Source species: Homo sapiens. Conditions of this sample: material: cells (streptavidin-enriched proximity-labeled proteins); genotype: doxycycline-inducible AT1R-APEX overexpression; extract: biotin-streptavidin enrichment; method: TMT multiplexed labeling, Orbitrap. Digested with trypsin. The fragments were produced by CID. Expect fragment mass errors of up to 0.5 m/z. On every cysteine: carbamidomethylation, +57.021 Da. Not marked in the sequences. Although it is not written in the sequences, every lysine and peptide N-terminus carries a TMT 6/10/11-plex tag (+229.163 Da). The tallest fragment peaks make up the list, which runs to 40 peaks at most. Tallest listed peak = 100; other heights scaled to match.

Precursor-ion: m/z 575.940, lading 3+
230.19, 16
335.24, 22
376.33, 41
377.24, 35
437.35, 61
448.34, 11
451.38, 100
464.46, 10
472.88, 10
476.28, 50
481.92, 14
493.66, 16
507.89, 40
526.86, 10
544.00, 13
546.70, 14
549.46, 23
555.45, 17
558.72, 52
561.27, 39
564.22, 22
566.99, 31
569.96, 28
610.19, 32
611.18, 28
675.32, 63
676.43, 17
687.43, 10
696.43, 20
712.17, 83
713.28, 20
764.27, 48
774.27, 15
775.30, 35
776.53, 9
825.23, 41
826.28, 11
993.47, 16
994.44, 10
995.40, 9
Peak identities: 611.18 is y4 | 712.17 is y5 | 825.23 is y6 | 481.92 is y7^2+ | 610.19 is b3 | 764.27 is b5 | 451.38 is b6^2+ | 507.89 is b7^2+ | 696.43 is b10^2+ | 472.88 is y7-H2O^2+ | 687.43 is b10-H2O^2+ | 558.72 is y9^2+ or b8^2+ | 569.96 is prec-H2O^3+ | 713.28 is y5 isotope | 826.28 is y6 isotope
Proposed peptides:
* CGYPGHLTFECR [firm]
Mods: only the fixed ones | Elemental formula: C72[13C]4H113N20[15N]O21S2 | Calculated mass: 1724.7966 Da | Explained intensity: 47% | Cleavages seen: 6 of 11 | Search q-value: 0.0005 | From protein: Protein SREK1IP1 (SREK1IP1, Q8N9Q2) | Position in protein: 18-29 | Measured neutral mass: 1724.798 Da